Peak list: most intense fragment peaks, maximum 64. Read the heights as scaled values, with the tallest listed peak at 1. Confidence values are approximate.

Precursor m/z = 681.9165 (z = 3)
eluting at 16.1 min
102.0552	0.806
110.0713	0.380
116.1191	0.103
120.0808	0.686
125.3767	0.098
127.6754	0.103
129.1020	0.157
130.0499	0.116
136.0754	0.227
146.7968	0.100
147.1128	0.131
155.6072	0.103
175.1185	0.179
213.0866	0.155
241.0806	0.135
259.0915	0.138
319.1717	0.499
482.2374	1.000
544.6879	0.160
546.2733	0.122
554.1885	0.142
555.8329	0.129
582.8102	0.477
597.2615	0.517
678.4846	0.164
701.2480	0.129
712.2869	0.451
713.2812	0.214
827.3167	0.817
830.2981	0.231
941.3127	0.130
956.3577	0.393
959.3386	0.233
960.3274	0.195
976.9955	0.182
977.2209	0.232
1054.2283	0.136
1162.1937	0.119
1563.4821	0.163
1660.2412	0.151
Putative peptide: FN[Deamidated]HDGEEEEEDDDYGSR [high]
Molecular formula: C82H110N22O40 | Calculated mass: 2042.7250 Da | Share of listed intensity explained: 67% | Bonds covered: 10 of 16 | Source protein: Zinc finger CCCH domain-containing protein 14 (ZC3H14, Q6PJT7) | Residues: 308-324 | Neutral mass: 2042.728 Da | Residues the ladder does not order: F1-E6, G15-S16
Assignments: y4 482.2374, y7 827.3167, E immonium 102.0552, F immonium 120.0808, y5 597.2615, y3 319.1717, y6 712.2869, y8 956.3577, H immonium 110.0713, b8 959.3386, b7 830.2981, Y immonium 136.0754, y1 175.1185, b9++ 544.6879, internal-EE 259.0915, internal-EE-H2O 241.0806, b8-H2O 941.3127, b6 701.2480

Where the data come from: Sample organism: Homo sapiens. Sample details: method: Q Exactive, LC-MS/MS. The protein sample was treated with trypsin for digestion. Frag. method: HCD.